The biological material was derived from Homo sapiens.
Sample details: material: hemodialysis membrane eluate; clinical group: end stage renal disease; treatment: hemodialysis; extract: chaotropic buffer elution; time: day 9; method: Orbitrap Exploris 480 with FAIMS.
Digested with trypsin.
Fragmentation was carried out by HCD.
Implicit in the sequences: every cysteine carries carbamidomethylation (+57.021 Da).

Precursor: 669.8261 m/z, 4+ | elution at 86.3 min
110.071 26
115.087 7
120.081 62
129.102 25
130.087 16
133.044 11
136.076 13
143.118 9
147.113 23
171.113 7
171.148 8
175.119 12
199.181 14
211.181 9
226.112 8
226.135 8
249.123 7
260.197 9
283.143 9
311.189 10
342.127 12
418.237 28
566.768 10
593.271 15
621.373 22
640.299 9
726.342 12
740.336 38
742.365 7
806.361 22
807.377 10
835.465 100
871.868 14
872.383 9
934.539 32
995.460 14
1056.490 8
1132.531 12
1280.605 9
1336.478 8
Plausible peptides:
  [Delta:H(2)C(2)]-LVRPEVDVMCTAFHDNEETFLK: speculative
Annotated peaks:
| m/z | ion |
|---|---|
| 110.07 | H immonium |
| 120.08 | F immonium |
| 129.10 | y(1)-H2O |
| 130.09 | y(1)-NH3 |
| 133.04 | C(cam) immonium |
| 147.11 | y(1) |
| 211.18 | a(2) |
| 249.12 | internal-TF |
| 260.20 | y(2) |
| 311.19 | b(5)^2 |
| 418.24 | b(7)^2 |
| 566.77 | y(9)^2 |
| 621.37 | b(5) |
| 640.30 | y(10)^2 |
| 726.34 | y(12)^2 |
| 806.36 | y(13)^2 |
| 835.47 | b(7) |
| 871.87 | y(14)^2 |
| 934.54 | b(8) |
| 995.46 | y(8) |
| 1132.53 | y(9) |